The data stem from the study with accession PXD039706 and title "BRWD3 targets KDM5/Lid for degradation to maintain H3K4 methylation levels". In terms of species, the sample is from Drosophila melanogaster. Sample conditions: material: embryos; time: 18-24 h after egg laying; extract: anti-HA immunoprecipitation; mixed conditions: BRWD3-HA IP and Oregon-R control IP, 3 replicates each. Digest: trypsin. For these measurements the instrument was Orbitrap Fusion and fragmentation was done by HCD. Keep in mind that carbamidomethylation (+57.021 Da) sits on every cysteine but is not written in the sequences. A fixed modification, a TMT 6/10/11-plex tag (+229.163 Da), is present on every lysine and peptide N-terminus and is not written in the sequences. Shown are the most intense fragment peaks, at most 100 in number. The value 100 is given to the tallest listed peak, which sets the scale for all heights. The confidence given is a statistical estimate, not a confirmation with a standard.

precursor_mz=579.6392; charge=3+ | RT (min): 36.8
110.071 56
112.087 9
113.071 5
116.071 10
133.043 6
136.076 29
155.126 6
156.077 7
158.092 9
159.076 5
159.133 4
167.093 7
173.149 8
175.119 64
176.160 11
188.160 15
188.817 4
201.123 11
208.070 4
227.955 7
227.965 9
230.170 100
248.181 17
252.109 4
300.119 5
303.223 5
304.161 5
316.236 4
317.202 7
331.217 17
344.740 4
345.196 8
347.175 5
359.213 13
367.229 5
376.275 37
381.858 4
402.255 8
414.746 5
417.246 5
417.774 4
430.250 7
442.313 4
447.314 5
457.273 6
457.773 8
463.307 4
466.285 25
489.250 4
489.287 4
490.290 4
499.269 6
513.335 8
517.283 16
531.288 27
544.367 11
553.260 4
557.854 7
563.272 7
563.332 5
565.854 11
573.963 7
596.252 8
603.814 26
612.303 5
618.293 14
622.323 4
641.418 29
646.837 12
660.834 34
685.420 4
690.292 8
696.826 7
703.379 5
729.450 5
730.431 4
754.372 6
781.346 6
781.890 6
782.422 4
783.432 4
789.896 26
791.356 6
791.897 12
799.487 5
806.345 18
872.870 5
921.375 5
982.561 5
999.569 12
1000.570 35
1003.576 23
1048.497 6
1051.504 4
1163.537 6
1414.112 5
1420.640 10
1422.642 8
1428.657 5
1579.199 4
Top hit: TKQDCDNLER 99%
Monoisotopic mass: 1735.8929 Da | Bond coverage: 8 of 9 | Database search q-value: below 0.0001 | Source protein: ATP-dependent RNA helicase Ddx1 (Ddx1, Q9VNV3) | Position in protein: 514-523 | Organism: Drosophila melanogaster
Identified fragments: Imm-R-NH3 112.087, Imm-C(cam) 133.043, y1-NH3 158.092, y1 175.119, intact tag 230.170, a1 303.223, y2 304.161, b1 331.217, b2^2+ 344.740, y3 417.246, b4-NH3^2+ 457.773, b4^2+ 466.285, y4 531.288, precursor-NH3^3+ 573.963, b6^2+ 603.814, b7^2+ 660.834, b9^2+ 781.890, y6 806.345, y7 921.375